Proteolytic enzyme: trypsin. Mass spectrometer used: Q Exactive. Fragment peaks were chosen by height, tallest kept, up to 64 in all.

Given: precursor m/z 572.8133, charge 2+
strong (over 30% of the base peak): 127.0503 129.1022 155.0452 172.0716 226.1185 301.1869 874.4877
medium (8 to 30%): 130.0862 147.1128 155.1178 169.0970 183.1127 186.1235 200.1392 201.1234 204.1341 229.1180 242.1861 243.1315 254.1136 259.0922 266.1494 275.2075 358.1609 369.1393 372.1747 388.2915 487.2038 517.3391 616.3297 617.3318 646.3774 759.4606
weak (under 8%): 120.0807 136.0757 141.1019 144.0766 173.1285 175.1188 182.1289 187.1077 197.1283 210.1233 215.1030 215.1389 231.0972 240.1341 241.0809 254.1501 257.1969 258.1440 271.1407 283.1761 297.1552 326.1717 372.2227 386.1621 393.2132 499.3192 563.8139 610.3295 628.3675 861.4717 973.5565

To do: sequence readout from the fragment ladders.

Neutral mass 1143.612 Da (precursor m/z 572.8133, 2+).

y ladder from the C-terminus, baseline water + proton = 19.018:
y1 147.1128: +128.0950 = K
y2 275.2075: +128.0947 = K
y3 388.2915: +113.0840 = L/I
y4 517.3391: +129.0476 = E
y5 646.3774: +129.0383 = E
y6 759.4606: +113.0832 = L/I
y7 874.4877: +115.0271 = D
y8 973.5565: +99.0688 = V
What is left from the last y ion to MH+: 171.06 = a mass that would fit G + N

b series from the N-terminal end, starting value H+ (1.007):
b2 172.0716: +171.0643 = a mass that would fit G + N
b3 271.1407: +99.0691 = V

What the steps support is (171.0643 Da)VDLEELKK; they leave the rest open. Read L as L or I.

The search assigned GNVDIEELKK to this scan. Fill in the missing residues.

171.0643: GN, 171.064 by calculation
Whole peptide: calculated 1143.614 Da, measured 1143.612.

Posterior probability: 99%
Interpreted peaks:
172.0716	b2
129.1022	y1-18
155.0452	b2-17
874.4877	y7
147.1128	y1
275.2075	y2
487.2038	int(DIEE)
372.1747	int(IEE)
130.0862	y1-17
759.4606	y6
646.3774	y5
358.1609	int(DIE)
388.2915	y3
254.1136	b3-17
517.3391	y4
369.1393	b4-17
973.5565	y8
257.1969	y2-18
271.1407	b3
628.3675	y5-18
144.0766	a2
563.8139	parent-18^2+
499.3192	y4-18